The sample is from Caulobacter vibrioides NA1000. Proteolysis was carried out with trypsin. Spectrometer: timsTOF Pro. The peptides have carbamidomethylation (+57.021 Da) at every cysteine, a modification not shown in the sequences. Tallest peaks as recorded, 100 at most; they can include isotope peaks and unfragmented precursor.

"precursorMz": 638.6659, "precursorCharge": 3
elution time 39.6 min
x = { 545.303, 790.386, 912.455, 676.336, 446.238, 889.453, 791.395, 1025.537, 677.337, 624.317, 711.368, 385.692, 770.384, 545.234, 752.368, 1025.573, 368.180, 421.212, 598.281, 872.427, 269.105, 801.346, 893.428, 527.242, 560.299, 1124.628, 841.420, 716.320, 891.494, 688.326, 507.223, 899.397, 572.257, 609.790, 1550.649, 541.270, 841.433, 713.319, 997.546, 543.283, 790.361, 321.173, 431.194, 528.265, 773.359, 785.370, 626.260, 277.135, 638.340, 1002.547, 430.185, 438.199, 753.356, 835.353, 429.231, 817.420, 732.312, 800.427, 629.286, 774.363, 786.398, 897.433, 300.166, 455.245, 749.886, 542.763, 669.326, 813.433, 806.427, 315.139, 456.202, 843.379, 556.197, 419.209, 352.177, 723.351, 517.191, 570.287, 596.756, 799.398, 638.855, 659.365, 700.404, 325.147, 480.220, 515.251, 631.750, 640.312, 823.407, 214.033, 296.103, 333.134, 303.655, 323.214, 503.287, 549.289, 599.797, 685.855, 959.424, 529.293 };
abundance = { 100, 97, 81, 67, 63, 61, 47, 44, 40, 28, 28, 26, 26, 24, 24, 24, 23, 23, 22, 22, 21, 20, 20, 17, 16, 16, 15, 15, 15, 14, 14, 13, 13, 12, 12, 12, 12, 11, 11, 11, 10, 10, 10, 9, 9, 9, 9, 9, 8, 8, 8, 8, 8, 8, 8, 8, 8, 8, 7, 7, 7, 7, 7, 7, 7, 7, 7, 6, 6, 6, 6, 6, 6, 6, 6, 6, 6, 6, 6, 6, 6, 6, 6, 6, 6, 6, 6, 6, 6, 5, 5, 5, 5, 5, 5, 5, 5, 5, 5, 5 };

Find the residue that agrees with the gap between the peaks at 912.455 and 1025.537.
The gap comes to 113.082. The residue that fits is leucine or isoleucine (L/I), residue mass 113.084.

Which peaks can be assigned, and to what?
446.238 (y4), 545.303 (y5), 676.336 (y6), 790.386 (y7), 889.453 (y8), 1002.547 (y9), 800.427 (y15++), 541.270 (b4), 770.384 (b6), 385.692 (b6++), 841.420 (b7), 421.212 (b7++), 912.455 (b8), 1025.537 (b9), 1124.628 (b10), 799.398 (b14++), 300.166 (y3-NH3), 773.359 (y7-NH3), 872.427 (y8-NH3), 624.317 (b5-H2O), 752.368 (b6-H2O), 753.356 (b6-NH3), 823.407 (b7-H2O), 997.546 (a9), 431.194 (MVEA internal), 527.242 (PETQA internal), 598.281 (PETQAA internal), 677.337 (y6 iso1), 774.363 (y7-NH3 iso1), 791.395 (y7 iso1)

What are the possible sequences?
#1 KWPETQAAIVNMVEAAR, probability 0.99